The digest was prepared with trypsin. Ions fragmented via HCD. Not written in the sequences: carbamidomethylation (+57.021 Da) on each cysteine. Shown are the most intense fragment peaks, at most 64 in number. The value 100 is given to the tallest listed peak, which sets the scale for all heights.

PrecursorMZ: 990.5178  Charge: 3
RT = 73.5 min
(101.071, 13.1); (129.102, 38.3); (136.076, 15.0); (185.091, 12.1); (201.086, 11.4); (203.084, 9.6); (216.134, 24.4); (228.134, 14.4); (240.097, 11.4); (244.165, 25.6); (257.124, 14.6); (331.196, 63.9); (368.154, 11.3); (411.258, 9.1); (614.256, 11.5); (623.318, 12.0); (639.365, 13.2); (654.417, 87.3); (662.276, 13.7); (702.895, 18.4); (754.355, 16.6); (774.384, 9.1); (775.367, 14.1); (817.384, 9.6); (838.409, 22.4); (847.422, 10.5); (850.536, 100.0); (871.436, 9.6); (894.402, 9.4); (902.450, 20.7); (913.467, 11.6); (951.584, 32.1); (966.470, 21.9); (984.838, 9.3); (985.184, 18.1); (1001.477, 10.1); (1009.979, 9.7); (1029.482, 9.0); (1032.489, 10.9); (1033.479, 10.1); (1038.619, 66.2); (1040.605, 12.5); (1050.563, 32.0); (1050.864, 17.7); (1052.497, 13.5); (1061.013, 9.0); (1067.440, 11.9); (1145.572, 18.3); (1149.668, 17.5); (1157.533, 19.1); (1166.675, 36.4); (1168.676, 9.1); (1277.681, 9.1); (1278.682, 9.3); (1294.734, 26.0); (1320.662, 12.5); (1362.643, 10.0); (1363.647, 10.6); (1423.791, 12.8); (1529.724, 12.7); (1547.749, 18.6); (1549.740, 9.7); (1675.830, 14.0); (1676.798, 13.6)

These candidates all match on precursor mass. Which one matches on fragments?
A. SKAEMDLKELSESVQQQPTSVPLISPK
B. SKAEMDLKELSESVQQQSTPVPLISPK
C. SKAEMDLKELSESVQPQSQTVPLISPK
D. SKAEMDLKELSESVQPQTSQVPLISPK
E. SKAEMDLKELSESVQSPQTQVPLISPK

Selected: B, SKAEMDLKELSESVQQQSTPVPLISPK.

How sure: firm, 99%
Assigned peaks:
850.536 y8
654.417 y6
1038.619 y10
331.196 y3
129.102 y1-H2O
1166.675 y11
951.584 y9
1294.734 y12
244.165 y2
216.134 b2
838.409 b15²⁺
966.470 b17²⁺
902.450 b16²⁺
1547.749 b14
702.895 y13-H2O²⁺
1145.572 b10
257.124 int QQ
228.134 int VQ
775.367 b7
1675.830 b15
662.276 b6
639.365 y12-NH3²⁺
101.071 Q immonium
185.091 int SP
201.086 int AE
1032.489 b9
1001.477 b18-NH3²⁺
1009.979 b18²⁺
984.838 p-NH3³⁺
1277.681 y23²⁺
411.258 int PLIS
774.384 b14²⁺